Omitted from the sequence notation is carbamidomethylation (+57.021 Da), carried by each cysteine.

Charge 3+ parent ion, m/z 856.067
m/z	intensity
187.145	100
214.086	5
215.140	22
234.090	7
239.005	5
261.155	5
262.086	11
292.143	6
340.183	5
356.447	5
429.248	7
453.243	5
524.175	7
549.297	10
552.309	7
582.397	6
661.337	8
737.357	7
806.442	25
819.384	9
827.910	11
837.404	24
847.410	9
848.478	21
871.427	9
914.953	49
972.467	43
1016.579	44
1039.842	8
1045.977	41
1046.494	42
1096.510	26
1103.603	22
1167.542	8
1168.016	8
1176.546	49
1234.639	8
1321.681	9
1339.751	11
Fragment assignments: 187.145 [a(2)] | 1176.546 [y(21)(2+)] | 914.953 [y(17)(2+)] | 1016.579 [y(9)] | 972.467 [y(18)(2+)] | 1045.977 [y(19)(2+)] | 1096.510 [y(20)(2+)] | 806.442 [y(7)] | 1103.603 [y(10)] | 215.140 [b(2)] | 827.910 [y(15)(2+)] | 262.086 [int(CT)] | 549.297 [y(5)] | 819.384 [y(15)-17(2+)] | 871.427 [y(16)(2+)] | 1321.681 [y(12)] | 1168.016 [y(21)-17(2+)] | 1167.542 [y(21)-18(2+)] | 661.337 [y(12)(2+)] | 1234.639 [y(11)] | 552.309 [y(10)(2+)] | 234.090 [int(CT-28)]
Assignment: TICTFDSSGFESMSPIKETVSSR - confident, 99%
Modifications: only the fixed ones
Elemental formula: C108H172N28O40S2
Monoisotopic mass: 2565.1727 Da
Share of listed intensity explained: 75%
Observed mass: 2565.179 Da
Order not shown by the fragments: T1-I2, G9-E11, P15-I16, K17-E18, T19-R23

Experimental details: Source species: Homo sapiens. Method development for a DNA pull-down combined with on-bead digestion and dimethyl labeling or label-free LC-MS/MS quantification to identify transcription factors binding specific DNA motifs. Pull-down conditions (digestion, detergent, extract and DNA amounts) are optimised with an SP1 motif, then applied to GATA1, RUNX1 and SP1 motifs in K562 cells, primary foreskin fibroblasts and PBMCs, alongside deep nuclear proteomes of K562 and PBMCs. The sample: treatment: SP1 motif DNA; method: label-free; reduction/alkylation: DTT and iodoacetamide. Digested with trypsin. The peptide ions were fragmented by HCD.